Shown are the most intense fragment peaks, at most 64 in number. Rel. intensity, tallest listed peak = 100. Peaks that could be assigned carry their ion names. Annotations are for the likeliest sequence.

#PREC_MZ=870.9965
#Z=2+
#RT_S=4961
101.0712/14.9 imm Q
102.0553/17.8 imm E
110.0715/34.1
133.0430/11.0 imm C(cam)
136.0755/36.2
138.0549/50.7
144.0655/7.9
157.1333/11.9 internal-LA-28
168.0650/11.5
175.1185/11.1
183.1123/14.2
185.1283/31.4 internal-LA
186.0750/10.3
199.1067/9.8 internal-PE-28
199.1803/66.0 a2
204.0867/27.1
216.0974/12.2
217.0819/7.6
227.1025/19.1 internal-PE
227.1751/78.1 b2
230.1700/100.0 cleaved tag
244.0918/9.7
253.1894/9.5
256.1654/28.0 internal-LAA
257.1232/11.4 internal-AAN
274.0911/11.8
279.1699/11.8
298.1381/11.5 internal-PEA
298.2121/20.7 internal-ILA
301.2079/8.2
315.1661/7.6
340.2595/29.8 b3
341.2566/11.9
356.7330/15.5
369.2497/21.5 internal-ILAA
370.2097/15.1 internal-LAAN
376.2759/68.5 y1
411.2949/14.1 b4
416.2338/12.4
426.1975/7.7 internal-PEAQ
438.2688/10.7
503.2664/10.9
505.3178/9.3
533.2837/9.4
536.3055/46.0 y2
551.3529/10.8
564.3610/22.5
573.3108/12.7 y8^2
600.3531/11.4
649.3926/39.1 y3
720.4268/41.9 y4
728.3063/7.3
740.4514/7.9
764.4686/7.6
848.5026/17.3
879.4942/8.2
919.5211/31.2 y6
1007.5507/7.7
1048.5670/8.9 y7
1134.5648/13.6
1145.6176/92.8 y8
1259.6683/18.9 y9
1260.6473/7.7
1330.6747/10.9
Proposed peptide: LILAANPEAQALC(cam)K(tmt) 99%
Modified residues: carbamidomethylation on C13 and a TMT 6/10/11-plex tag on K14; Calculated mass: 1739.9807 Da; Precursor mass error: -1.3 ppm; Intensity explained: 64%; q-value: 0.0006; Protein match: Galectin-3-binding protein (CANT1, A0A8C0RWJ2); Species: Canis lupus

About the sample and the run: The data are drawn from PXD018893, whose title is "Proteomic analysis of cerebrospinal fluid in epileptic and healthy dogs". The specimen is from Canis lupus familiaris. The sample: material: cerebrospinal fluid. The enzyme used for digestion was trypsin. Instrument = Q Exactive Plus.